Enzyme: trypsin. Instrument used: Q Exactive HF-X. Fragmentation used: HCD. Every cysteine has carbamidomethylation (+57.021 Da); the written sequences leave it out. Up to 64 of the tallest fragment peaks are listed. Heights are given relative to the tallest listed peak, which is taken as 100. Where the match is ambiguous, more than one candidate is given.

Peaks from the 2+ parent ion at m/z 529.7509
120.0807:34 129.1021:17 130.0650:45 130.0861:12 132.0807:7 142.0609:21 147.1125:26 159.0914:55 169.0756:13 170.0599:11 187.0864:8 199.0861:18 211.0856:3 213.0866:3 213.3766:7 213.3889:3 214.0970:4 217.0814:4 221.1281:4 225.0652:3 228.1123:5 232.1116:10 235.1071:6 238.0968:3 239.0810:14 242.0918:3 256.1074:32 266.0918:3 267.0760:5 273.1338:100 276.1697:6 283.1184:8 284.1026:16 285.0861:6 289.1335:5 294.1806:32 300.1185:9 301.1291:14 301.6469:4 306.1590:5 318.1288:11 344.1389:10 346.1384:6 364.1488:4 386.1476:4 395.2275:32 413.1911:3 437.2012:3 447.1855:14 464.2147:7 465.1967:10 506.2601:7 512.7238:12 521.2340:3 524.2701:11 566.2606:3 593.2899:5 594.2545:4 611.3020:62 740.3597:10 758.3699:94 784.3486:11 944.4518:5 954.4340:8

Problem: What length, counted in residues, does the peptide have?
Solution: Its length is 8 residues.

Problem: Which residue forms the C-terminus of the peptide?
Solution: Lysine (K).

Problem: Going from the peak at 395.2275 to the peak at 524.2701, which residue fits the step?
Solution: The gap is 129.0426, which matches glutamate (E), residue mass 129.0426.

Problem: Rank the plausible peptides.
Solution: NWFSETFK
Confidence: 99%

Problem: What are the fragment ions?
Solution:
  147.1125 y(1) +K
  294.1806 y(2) +F
  395.2275 y(3) +T
  524.2701 y(4) +E
  611.3020 y(5) +S
  758.3699 y(6) +F
  944.4518 y(7) +W
  301.1291 b(2) +NW
  129.1021 y(1)-H2O
  130.0861 y(1)-NH3
  276.1697 y(2)-H2O
  506.2601 y(4)-H2O
  593.2899 y(5)-H2O
  740.3597 y(6)-H2O
  464.2147 y(7)-NH3(2+)
  283.1184 b(2)-H2O
  284.1026 b(2)-NH3
  273.1338 a(2)
  521.2340 precursor-NH3(2+)
  217.0814 int. SE
  235.1071 int. FS
  300.1185 int. SET-H2O
  318.1288 int. SET
  346.1384 int. FSE-H2O
  364.1488 int. FSE
  465.1967 int. FSET
  120.0807 immonium F
  159.0914 immonium W

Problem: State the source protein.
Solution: Apolipoprotein C-I (apoc1.L, A0A1L8FN76), residues 72 to 79; number of other genes with the same peptide: 1.

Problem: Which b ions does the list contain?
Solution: b2.